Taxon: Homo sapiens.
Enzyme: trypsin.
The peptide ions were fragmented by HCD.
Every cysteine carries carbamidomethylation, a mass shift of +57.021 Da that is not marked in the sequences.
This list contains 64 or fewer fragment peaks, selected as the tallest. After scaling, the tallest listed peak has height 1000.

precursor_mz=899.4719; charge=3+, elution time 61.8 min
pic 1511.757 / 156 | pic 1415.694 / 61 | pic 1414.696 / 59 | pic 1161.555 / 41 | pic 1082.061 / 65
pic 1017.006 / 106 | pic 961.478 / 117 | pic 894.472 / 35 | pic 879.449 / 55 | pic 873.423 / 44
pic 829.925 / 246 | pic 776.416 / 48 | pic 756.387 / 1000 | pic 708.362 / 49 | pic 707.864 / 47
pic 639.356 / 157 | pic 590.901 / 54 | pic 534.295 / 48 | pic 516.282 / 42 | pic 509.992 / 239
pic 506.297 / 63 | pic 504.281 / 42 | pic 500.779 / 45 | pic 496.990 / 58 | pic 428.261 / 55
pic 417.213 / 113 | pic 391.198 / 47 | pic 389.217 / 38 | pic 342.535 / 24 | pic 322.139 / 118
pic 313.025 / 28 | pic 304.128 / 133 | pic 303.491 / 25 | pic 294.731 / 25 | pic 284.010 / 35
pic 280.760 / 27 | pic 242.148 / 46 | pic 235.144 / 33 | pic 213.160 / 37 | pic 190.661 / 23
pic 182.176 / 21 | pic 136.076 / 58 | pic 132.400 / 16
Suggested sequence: YGTIVIQYVFPPGVQGAEHPNPGVR via the M+1 peak
Confidence in the match: fairly confident, 90%
Chemical formula: C125H187N33O34 | Cleavages seen: 10 of 24 | Protein: Probable E3 ubiquitin-protein ligase DTX3 (DTX3, Q8N9I9) | Taxon: Homo sapiens | Residues the ladder does not order: Y1-T3, I4-V5, I6-Y8, P12-V14, Q15-E18, P20-N21, P22-R25
What each peak is:
pic 1511.757 / 156 = y15 | pic 1415.694 / 61 = y14 iso1 | pic 1414.696 / 59 = y14 | pic 1161.555 / 41 = y11 | pic 1082.061 / 65 = unknown
pic 1017.006 / 106 = unknown | pic 961.478 / 117 = unknown | pic 894.472 / 35 = unknown | pic 879.449 / 55 = y17²⁺ | pic 873.423 / 44 = unknown
pic 829.925 / 246 = y16²⁺ | pic 776.416 / 48 = y7 | pic 756.387 / 1000 = y15²⁺ | pic 708.362 / 49 = y14²⁺ iso1 | pic 707.864 / 47 = y14²⁺
pic 639.356 / 157 = y6 | pic 590.901 / 54 = unknown | pic 534.295 / 48 = b5 | pic 516.282 / 42 = b5-H2O | pic 509.992 / 239 = unknown
pic 506.297 / 63 = a5 | pic 504.281 / 42 = internal VIQY | pic 500.779 / 45 = unknown | pic 496.990 / 58 = unknown | pic 428.261 / 55 = y4
pic 417.213 / 113 = b4-H2O | pic 391.198 / 47 = internal QYV | pic 389.217 / 38 = unknown | pic 342.535 / 24 = unknown | pic 322.139 / 118 = b3
pic 313.025 / 28 = unknown | pic 304.128 / 133 = b3-H2O | pic 303.491 / 25 = unknown | pic 294.731 / 25 = unknown | pic 284.010 / 35 = unknown
pic 280.760 / 27 = unknown | pic 242.148 / 46 = internal IQ | pic 235.144 / 33 = unknown | pic 213.160 / 37 = internal IV | pic 190.661 / 23 = unknown
pic 182.176 / 21 = unknown | pic 136.076 / 58 = Y immonium | pic 132.400 / 16 = unknown